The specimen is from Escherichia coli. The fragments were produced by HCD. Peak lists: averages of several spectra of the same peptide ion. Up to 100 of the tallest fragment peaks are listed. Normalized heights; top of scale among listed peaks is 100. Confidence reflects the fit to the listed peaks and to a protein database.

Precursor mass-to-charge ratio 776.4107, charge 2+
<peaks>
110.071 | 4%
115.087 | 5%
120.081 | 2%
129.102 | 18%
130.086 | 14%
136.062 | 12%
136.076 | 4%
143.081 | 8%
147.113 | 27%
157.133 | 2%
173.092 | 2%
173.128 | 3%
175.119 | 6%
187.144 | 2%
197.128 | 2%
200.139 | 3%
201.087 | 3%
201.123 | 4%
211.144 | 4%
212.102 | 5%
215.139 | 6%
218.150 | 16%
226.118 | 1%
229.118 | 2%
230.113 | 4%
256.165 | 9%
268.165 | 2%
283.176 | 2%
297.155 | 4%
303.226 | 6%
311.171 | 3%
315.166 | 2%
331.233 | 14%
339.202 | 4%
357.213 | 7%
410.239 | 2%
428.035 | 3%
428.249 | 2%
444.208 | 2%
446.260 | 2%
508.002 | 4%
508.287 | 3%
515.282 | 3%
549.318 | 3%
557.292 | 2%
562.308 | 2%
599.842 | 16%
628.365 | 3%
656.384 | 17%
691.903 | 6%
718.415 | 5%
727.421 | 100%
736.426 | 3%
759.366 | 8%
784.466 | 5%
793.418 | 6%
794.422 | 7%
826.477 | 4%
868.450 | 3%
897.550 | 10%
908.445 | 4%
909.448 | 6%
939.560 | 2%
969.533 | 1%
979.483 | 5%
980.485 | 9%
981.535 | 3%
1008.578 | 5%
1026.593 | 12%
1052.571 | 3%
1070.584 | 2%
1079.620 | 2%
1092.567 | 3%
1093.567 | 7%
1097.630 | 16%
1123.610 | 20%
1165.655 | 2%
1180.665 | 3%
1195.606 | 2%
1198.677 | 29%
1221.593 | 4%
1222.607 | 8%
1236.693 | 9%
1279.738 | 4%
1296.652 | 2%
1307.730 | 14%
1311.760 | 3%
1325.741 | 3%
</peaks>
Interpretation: AAITAEIRLS[Phospho]DLAK (very strong)
Calculated monoisotopic mass: 1550.8069 Da
Bond coverage: 11 of 13
Residues whose order the peaks leave open: I7-R8
Peak labels: 115.087 (a2); 129.102 (y1-H2O); 130.086 (y1-NH3); 143.081 (b2); 147.113 (y1); 173.092 (internal TA); 187.144 (internal IT-CO); 197.128 (internal IT-H2O); 200.139 (y2-H2O); 201.087 (internal AE); 201.123 (y2-NH3); 215.139 (internal IT); 218.150 (y2); 229.118 (internal DL); 256.165 (b3); 331.233 (y3); 339.202 (b4-H2O); 357.213 (b4); 410.239 (b5-H2O); 428.249 (b5); 446.260 (y4); 515.282 (y5-H3PO4); 549.318 (y10-H3PO4(2+)); 557.292 (b6); 562.308 (b11-H3PO4(2+)); 599.842 (y11-H3PO4(2+)); 628.365 (y6-H3PO4); 656.384 (y12-H3PO4(2+)); 691.903 (y13-H3PO4(2+)); 727.421 (parent-H3PO4(2+)); 784.466 (y7-H3PO4); 826.477 (b8); 897.550 (y8-H3PO4); 939.560 (b9); 1008.578 (b10-H3PO4); 1026.593 (y9-H3PO4); 1097.630 (y10-H3PO4); 1123.610 (b11-H3PO4); 1195.606 (y10); 1198.677 (y11-H3PO4); 1221.593 (b11); 1236.693 (b12-H3PO4); 1296.652 (y11); 1307.730 (b13-H3PO4); 1311.760 (y12-H3PO4)